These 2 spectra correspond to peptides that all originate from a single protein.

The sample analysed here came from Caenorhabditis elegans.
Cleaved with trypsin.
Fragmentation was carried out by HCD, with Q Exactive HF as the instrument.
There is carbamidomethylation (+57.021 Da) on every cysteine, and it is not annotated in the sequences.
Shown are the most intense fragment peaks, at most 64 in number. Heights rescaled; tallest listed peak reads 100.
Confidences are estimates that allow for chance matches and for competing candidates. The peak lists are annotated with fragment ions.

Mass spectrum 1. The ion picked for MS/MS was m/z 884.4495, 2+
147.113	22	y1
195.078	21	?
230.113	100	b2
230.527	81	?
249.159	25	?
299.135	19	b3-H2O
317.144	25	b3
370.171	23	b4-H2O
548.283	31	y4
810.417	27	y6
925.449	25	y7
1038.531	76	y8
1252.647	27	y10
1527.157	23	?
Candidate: TQSAQTILDYVCQLK
Estimated confidence: 99%
Close rivals: none in contention

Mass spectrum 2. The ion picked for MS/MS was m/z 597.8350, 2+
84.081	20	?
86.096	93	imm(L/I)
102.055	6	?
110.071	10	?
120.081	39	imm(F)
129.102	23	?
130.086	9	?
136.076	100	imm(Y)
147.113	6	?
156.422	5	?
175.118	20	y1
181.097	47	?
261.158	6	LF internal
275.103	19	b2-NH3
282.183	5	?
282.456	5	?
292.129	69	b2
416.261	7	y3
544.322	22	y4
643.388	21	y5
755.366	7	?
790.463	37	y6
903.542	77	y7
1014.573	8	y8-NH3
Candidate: YQLFVQLQR
Estimated confidence: 99%
Close rivals: none in contention

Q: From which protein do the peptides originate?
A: FERM domain-containing protein (frm-4, H2KYZ7).

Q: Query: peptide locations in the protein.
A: TQSAQTILDYVCQLK (48-62), YQLFVQLQR (133-141).

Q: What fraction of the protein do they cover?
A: Coverage 4% (24/672 residues).